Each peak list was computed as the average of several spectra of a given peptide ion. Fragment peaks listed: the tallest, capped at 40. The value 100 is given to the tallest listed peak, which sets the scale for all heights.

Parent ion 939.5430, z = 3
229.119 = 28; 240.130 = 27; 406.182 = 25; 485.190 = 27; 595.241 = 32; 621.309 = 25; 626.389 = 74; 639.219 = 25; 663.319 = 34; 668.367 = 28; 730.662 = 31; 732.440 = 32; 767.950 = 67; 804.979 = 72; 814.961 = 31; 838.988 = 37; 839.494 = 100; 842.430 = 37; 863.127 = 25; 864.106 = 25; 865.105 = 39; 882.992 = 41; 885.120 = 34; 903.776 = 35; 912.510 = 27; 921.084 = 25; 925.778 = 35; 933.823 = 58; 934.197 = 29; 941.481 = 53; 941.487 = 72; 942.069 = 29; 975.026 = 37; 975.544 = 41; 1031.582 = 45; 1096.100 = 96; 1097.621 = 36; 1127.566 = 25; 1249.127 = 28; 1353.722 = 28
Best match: SRPGKPSPLFLGLIAAASGQLEPLLQR (prob. 0.90)
Formula: C128H214N36O35; Calculated mass: 2815.6072 Da; Explained intensity: 28%
What each peak is: y5 = 626.389, y13 = 1353.722, y21++ = 1097.621, b14++ = 732.440, b15++ +A = 767.950, b17++ +AA = 838.988, b21++ = 1031.582, b22++ +E = 1096.100, y13-H2O++ = 668.367

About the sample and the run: In terms of species, the sample is from Zea mays. Fragmentation = CID.